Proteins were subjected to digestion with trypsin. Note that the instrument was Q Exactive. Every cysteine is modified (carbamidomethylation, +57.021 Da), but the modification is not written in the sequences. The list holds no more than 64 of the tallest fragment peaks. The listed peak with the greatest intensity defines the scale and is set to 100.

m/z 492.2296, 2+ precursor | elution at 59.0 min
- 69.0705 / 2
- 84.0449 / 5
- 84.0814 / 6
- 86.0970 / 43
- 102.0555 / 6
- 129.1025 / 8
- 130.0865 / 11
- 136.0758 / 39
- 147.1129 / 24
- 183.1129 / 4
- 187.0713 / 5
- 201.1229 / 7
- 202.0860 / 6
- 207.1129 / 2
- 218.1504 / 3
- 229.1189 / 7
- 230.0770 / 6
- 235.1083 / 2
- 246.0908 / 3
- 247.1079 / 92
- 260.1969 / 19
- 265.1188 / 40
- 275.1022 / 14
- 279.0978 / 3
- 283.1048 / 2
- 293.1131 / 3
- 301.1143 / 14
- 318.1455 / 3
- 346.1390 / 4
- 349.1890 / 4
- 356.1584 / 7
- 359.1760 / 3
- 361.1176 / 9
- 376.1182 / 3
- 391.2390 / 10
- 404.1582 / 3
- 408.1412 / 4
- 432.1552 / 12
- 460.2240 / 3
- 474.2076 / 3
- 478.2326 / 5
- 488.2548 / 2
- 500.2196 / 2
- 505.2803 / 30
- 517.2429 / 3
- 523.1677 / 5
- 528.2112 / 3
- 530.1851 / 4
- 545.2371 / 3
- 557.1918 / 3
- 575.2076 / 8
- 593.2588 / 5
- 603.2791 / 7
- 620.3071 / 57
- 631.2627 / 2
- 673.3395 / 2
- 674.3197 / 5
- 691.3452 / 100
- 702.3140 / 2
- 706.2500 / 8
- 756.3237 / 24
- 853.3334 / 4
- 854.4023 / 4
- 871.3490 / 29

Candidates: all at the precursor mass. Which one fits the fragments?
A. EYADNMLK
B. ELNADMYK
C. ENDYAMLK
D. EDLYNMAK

The answer is EYADNMLK, option A. How many b and y ions does each candidate match? 8 for A, 2 for B, 4 for C and 4 for D.

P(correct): 99%
Peak labels:
y1+: 147.1129
y2+: 260.1969
y3+: 391.2390
y4+: 505.2803
y5+: 620.3071
y6+: 691.3452
y7+: 854.4023
b2+: 293.1131
y1-H2O+: 129.1025
y1-NH3+: 130.0865
y4-NH3+: 488.2548
y5-NH3+: 603.2791
y6-H2O+: 673.3395
y6-NH3+: 674.3197
b2-H2O+: 275.1022
b3-H2O+: 346.1390
b5-H2O+: 575.2076
b6-H2O+: 706.2500
a1+: 102.0555
a2+: 265.1188
internal AD: 187.0713
internal YA-CO: 207.1129
internal DN: 230.0770
internal YA: 235.1083
internal NM: 246.0908
internal ADN: 301.1143
internal NML: 359.1760
internal DNM: 361.1176
internal ADNM: 432.1552
immonium E-H2O: 84.0449
immonium K-NH3: 84.0814
immonium L/I: 86.0970
immonium Y: 136.0758